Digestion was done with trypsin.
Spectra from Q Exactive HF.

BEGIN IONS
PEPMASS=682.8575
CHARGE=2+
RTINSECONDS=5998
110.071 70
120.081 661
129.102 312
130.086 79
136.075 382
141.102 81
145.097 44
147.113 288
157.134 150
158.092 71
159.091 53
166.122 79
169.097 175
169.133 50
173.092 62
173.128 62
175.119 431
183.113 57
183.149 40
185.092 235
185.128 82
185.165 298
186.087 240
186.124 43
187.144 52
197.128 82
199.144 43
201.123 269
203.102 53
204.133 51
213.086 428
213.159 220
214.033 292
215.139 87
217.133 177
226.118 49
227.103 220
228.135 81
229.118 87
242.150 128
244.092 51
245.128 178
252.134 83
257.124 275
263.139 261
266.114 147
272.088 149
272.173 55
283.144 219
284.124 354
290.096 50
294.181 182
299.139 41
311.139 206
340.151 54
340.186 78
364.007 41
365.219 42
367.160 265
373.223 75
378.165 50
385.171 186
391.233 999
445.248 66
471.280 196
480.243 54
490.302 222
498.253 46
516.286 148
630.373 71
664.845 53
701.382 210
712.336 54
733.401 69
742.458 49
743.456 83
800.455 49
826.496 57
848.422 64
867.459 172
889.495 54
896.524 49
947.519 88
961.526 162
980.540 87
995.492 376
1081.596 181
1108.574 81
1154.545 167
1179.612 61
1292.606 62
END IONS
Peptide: DPATLDYVVPFK 0.99
Formula: C65H97N13O19
Precursor mass error: -1.4 ppm
Intensity explained: 40%
Bonds covered: 8 of 11
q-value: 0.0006
Measured neutral mass: 1363.700 Da
Stretches of unproven order: D1-P2, D6-V8
Fragment assignments: 147.11 (y(1)), 294.18 (y(2)), 391.23 (y(3)), 490.30 (y(4)), 867.46 (y(7)), 980.54 (y(8)), 1081.60 (y(9)), 213.09 (b(2)), 284.12 (b(3)), 385.17 (b(4)), 498.25 (b(5)), 129.10 (y(1)-H2O), 130.09 (y(1)-NH3), 373.22 (y(3)-H2O), 266.11 (b(3)-H2O), 367.16 (b(4)-H2O), 480.24 (b(5)-H2O), 185.09 (a(2)), 378.17 (DYV internal), 120.08 (imm F), 136.08 (imm Y)